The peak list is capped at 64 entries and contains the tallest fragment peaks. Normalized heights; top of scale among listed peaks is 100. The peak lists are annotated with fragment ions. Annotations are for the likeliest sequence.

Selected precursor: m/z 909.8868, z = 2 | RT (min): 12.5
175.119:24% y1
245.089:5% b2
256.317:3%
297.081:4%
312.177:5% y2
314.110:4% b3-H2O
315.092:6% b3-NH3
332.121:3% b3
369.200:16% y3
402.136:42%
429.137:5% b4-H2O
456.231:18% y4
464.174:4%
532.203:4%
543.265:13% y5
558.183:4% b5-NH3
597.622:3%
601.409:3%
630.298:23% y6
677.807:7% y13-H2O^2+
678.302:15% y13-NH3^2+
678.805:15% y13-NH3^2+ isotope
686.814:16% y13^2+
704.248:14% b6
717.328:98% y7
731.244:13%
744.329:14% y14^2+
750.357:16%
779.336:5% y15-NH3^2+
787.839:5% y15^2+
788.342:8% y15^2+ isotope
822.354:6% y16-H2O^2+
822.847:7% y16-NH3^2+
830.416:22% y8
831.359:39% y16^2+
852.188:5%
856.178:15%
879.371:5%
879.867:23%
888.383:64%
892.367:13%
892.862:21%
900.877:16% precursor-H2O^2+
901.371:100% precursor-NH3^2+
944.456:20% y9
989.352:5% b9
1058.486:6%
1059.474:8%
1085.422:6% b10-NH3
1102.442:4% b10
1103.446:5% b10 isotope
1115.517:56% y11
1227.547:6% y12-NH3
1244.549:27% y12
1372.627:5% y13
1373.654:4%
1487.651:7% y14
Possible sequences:
  (+43.01)-NSSDQEGNNISSSSGHR, very strong, 99%
Mods: carbamylation on the N-terminus
Molecular formula: C67H107N27O33
Monoisotopic mass: 1817.7525 Da
Mass error: +3.6 ppm
Matched intensity: 72%
Protein's organism: Homo sapiens
Observed mass: 1817.759 Da
Order not shown by the fragments: G7-N8

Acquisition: The sample comes from Homo sapiens. Experimental condition: strain: U2OS; treatment: hydroxyurea; time: 24 h; extract: His10-SUMO-2 conjugate purification (denaturing). Proteins were digested with trypsin. MS2 fragmentation method: HCD.